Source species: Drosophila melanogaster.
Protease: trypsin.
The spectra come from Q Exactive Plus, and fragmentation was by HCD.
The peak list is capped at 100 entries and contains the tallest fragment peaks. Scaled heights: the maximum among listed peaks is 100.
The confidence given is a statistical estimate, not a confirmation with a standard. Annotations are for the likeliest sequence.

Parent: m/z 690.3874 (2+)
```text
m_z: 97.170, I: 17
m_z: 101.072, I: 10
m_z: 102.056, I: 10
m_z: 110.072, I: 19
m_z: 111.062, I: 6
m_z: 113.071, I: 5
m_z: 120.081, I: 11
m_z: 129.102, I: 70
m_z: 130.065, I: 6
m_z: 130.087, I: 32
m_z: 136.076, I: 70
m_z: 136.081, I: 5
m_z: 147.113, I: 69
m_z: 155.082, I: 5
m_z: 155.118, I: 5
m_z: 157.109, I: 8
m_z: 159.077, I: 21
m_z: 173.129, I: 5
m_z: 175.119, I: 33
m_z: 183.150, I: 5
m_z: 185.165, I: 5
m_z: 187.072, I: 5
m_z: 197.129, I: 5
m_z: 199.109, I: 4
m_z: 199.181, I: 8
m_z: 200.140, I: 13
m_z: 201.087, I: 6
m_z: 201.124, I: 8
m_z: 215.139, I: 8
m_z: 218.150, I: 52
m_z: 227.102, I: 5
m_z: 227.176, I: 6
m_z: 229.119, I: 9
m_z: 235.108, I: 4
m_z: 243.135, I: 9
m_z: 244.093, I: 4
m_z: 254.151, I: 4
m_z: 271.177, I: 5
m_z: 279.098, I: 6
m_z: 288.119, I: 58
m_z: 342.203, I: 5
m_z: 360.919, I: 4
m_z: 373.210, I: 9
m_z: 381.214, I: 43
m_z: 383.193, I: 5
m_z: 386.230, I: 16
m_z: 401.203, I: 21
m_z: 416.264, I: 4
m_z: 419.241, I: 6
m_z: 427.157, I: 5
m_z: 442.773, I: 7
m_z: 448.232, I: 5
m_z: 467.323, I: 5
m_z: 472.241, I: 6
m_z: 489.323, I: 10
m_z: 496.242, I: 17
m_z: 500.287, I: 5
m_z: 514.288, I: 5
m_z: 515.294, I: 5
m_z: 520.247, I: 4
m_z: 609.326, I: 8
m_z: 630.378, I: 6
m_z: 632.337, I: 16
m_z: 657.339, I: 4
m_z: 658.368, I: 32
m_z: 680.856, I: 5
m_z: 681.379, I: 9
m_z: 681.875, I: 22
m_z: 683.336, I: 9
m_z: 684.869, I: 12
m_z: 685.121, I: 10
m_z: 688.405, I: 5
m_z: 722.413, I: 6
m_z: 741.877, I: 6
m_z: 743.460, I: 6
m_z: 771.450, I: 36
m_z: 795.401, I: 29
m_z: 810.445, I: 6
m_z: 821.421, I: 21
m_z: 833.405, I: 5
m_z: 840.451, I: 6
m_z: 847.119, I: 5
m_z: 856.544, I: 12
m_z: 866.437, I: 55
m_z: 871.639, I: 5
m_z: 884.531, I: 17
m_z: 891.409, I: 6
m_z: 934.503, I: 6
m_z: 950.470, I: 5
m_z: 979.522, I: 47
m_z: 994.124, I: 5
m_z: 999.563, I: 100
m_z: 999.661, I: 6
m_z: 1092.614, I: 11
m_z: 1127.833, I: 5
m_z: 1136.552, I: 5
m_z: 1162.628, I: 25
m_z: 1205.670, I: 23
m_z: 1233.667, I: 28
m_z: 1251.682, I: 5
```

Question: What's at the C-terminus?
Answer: Lysine (K)

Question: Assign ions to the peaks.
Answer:
ion	m/z
y1+ +K	147.113
y2+ +A	218.150
y3+ +Y	381.214
y4+ +D	496.242
y5+ +I	609.326
y6+ +I	722.413
b4+	448.232
b6+ +PI	658.368
b7+ +I	771.450
b7++	386.230
b8+ +I	884.531
b8++	442.773
b9+ +D	999.563
b9++	500.287
b10+ +Y	1162.628
b11+ +A	1233.667
y1-H2O+	129.102
y1-NH3+	130.087
y2-H2O+	200.140
y2-NH3+	201.124
y11-H2O+	1205.670
a6+	630.378
a7+	743.460
a8+	856.544
p-H2O++	681.379
p-NH3++	681.875
GP internal	155.082
II-CO internal	199.181
II internal	227.176
ID internal	229.119
AY internal	235.108
DY internal	279.098
IID internal	342.203
imm Y	136.076

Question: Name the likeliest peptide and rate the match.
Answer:
* RAYGPIIIDYAK (99%)
Likely co-fragmented peptide: TGEIIAYSEGAIR (2+), giving b2+ 159.077, y1+ 175.119, b3+ 288.119, b4+ 401.203, y4+ 416.264, b5+ 514.288, y6+ 632.337, y7+ 795.401, y8+ 866.437, y9+ 979.522, y10+ 1092.614